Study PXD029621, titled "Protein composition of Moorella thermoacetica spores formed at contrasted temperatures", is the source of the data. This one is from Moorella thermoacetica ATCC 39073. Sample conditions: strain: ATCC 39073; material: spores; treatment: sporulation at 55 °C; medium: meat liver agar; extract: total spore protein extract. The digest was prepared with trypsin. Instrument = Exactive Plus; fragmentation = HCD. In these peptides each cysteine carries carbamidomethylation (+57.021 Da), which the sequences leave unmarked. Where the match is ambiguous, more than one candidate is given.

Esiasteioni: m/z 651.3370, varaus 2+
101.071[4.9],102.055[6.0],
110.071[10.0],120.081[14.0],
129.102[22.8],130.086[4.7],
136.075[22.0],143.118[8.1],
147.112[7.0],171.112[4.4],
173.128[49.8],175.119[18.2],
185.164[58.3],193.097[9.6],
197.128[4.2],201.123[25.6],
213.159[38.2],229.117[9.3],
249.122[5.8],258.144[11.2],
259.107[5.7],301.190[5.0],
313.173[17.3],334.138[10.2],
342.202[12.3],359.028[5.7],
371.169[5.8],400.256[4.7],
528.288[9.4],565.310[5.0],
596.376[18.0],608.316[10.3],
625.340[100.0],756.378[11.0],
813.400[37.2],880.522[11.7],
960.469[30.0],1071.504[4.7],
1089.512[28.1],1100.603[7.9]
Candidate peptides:
  IVEFGMPPAGQR 99%
Modified residues: none
Theoretical neutral mass: 1300.6598 Da
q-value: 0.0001
Fragment annotation:
101.071	imm. Q
102.055	imm. E
120.081	imm. F
175.119	y(1)
185.164	a(2)
201.123	internal-VE-CO
213.159	b(2)
229.117	internal-VE
313.173	y(6)^2
334.138	internal-EFG
342.202	b(3)
528.288	y(5)
608.316	y(6)-NH3
625.340	y(6)
756.378	y(7)
813.400	y(8)
960.469	y(9)
1071.504	y(10)-H2O
1089.512	y(10)